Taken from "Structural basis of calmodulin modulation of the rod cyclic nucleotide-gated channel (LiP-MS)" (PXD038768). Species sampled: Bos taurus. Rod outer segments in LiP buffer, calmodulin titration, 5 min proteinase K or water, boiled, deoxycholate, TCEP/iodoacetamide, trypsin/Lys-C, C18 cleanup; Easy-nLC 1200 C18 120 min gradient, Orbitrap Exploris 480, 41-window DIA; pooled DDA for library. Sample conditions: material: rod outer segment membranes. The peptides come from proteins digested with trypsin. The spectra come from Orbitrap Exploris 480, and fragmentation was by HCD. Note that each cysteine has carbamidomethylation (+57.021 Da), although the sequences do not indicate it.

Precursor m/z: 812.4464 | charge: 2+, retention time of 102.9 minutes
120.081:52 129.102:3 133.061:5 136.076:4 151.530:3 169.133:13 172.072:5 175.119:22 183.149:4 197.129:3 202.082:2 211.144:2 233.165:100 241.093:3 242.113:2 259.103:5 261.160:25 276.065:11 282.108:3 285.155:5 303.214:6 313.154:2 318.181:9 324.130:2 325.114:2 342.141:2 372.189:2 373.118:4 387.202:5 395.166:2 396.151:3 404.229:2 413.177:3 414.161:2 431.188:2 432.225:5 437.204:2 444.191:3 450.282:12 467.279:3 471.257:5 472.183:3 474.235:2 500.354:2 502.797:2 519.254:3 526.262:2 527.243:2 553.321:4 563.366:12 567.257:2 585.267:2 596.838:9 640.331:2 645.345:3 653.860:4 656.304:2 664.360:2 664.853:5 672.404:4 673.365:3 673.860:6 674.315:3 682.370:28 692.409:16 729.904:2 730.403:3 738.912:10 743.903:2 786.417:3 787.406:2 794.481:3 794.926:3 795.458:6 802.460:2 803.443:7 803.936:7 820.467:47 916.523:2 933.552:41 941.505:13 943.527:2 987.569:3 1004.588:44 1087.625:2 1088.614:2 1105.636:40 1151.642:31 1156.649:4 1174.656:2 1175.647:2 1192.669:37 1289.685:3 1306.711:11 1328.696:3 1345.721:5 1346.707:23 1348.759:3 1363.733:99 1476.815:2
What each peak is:
m/z 175.119: y(1) +R
m/z 303.214: y(2) +K
m/z 450.282: y(3) +F
m/z 563.366: y(4) +L
m/z 692.409: y(5) +E
m/z 820.467: y(6) +Q
m/z 933.552: y(7) +I
m/z 467.279: y(7)(2+)
m/z 1004.588: y(8) +A
m/z 502.797: y(8)(2+)
m/z 1105.636: y(9) +T
m/z 553.321: y(9)(2+)
m/z 1192.669: y(10) +S
m/z 596.838: y(10)(2+)
m/z 1306.711: y(11) +N
m/z 653.860: y(11)(2+)
m/z 1363.733: y(12) +G
m/z 682.370: y(12)(2+)
m/z 1476.815: y(13) +I
m/z 738.912: y(13)(2+)
m/z 261.160: b(2) +FI
m/z 318.181: b(3) +G
m/z 432.225: b(4) +N
m/z 519.254: b(5) +S
m/z 802.460: y(6)-H2O
m/z 916.523: y(7)-NH3
m/z 987.569: y(8)-NH3
m/z 1087.625: y(9)-H2O
m/z 1088.614: y(9)-NH3
m/z 1174.656: y(10)-H2O
m/z 1175.647: y(10)-NH3
m/z 1289.685: y(11)-NH3
m/z 645.345: y(11)-NH3(2+)
m/z 1345.721: y(12)-H2O
m/z 1346.707: y(12)-NH3
m/z 673.365: y(12)-H2O(2+)
m/z 673.860: y(12)-NH3(2+)
m/z 729.904: y(13)-H2O(2+)
m/z 730.403: y(13)-NH3(2+)
m/z 674.315: b(7)-NH3
m/z 786.417: b(8)-H2O
m/z 233.165: a(2)
m/z 404.229: a(4)
m/z 803.443: prec-H2O(2+)
m/z 803.936: prec-NH3(2+)
m/z 172.072: int. GN
m/z 202.082: int. NS
m/z 241.093: int. GNS-H2O
m/z 259.103: int. GNS
m/z 285.155: int. IGN
m/z 372.189: int. IGNS
m/z 120.081: imm. F
Putative peptide: FIGNSTAIQELFKR (prob. 0.99)
Mods: none
Monoisotopic mass: 1622.8780 Da
Mass error: +0.1 ppm
Bonds covered: 13 of 13
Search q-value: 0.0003
Precursor neutral mass: 1622.878 Da